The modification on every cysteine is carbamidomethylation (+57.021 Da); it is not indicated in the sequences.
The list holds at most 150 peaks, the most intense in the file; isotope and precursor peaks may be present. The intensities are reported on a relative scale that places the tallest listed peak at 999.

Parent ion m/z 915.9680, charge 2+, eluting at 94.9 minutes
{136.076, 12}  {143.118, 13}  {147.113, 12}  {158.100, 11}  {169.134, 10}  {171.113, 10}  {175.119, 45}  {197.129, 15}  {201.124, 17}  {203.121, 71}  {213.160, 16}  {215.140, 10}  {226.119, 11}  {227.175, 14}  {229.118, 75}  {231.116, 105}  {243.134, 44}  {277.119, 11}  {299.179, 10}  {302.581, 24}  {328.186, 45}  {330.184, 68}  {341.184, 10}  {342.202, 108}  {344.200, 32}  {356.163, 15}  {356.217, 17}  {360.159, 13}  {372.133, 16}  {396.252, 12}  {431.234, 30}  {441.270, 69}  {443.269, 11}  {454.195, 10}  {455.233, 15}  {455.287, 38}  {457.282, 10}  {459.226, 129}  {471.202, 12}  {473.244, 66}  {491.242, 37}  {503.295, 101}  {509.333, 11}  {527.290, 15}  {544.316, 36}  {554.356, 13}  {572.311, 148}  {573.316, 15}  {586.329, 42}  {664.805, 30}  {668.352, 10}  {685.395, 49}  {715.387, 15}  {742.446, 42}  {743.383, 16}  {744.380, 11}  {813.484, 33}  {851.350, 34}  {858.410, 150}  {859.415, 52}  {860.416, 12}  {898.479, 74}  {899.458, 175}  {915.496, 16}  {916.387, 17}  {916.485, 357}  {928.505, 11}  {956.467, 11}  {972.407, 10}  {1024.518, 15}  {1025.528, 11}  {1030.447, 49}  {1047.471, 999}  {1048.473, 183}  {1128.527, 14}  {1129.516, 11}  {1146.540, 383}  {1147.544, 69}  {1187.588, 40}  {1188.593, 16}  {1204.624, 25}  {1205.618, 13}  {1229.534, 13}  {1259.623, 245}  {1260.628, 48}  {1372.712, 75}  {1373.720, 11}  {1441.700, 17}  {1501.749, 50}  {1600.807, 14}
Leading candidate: MVVELIVPVACEQGMR
ID confidence: 99%
Modifications: only the fixed ones; Cleavages seen: 9 of 15; Species: Cajanus cajan; Measured neutral mass: 1829.921 Da; Residues the ladder does not order: M1-V2, P8-V9, A10-E12, Q13-M15
Peak annotations:
m/z 143.118: internal-VA-28
m/z 169.134: internal-VP-28
m/z 171.113: internal-VA
m/z 175.119: y1
m/z 197.129: internal-VP
m/z 201.124: internal-VE-28
m/z 203.121: a2
m/z 213.160: internal-IV
m/z 215.140: internal-EL-28
m/z 227.175: internal-LI
m/z 229.118: internal-VE
m/z 231.116: b2
m/z 243.134: internal-EL
m/z 328.186: internal-VVE
m/z 330.184: b3
m/z 342.202: internal-VEL
m/z 356.217: internal-ELI
m/z 431.234: a4
m/z 441.270: internal-VVEL
m/z 455.287: internal-VELI
m/z 459.226: b4
m/z 491.242: y4
m/z 544.316: a5
m/z 572.311: b5
m/z 573.316: b5 isotope
m/z 685.395: b6
m/z 851.350: y7
m/z 1030.447: y9-17
m/z 1047.471: y9
m/z 1048.473: y9 isotope
m/z 1128.527: y10-18
m/z 1129.516: y10-17
m/z 1146.540: y10
m/z 1147.544: y10 isotope
m/z 1259.623: y11
m/z 1260.628: y11 isotope
m/z 1372.712: y12
m/z 1373.720: y12 isotope
m/z 1501.749: y13
m/z 1600.807: y14

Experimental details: The sample was prepared from Cajanus cajan. Sample details: material: leaf. The peptides come from proteins digested with trypsin. Measurements were performed with Q Exactive HF as the instrument.